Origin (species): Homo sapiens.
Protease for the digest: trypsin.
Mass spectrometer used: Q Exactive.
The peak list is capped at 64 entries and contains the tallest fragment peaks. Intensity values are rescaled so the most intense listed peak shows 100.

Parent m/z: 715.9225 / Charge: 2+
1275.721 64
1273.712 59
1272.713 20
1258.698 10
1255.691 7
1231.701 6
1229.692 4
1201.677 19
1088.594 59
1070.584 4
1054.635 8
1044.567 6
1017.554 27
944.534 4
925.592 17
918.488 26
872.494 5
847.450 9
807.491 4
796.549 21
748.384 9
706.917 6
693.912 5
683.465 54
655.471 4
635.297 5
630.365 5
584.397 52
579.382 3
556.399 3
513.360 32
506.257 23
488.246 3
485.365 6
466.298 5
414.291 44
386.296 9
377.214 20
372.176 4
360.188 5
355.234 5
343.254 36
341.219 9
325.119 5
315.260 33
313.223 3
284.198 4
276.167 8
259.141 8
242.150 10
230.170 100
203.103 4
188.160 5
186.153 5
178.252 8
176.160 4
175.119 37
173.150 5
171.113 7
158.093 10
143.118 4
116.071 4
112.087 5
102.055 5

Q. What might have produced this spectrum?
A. {"[+229.1629]-IAVAVLEETTR": "99%"}

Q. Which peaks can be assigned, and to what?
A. [(230.17, "tag ion"), (1088.59, "y10"), (683.47, "b5"), (584.40, "b4"), (414.29, "b2"), (175.12, "y1"), (343.25, "b1"), (315.26, "a1"), (513.36, "b3"), (1017.55, "y9"), (918.49, "y8"), (506.26, "y4"), (796.55, "b6"), (377.21, "y3"), (925.59, "b7"), (242.15, "int AVA"), (158.09, "y1-NH3"), (748.38, "y6"), (847.45, "y7"), (341.22, "int AVAV"), (386.30, "a2"), (259.14, "y2-NH3"), (276.17, "y2"), (1054.64, "b8"), (171.11, "int AV"), (485.37, "a3"), (706.92, "p-H2O++"), (112.09, "immonium R-NH3"), (635.30, "y5"), (360.19, "y3-NH3"), (102.06, "immonium E"), (655.47, "a5"), (284.20, "int AVL"), (203.10, "int TT"), (1070.58, "y10-H2O"), (143.12, "int AV-CO"), (372.18, "int LEE"), (488.25, "y4-H2O"), (556.40, "a4")]

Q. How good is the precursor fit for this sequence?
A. The calculated m/z equals 715.9244; accordingly, the error equals -2.7 ppm.

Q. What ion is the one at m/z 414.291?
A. m/z 414.291 represents b2, namely the first 2 residues (IA), charge 1+.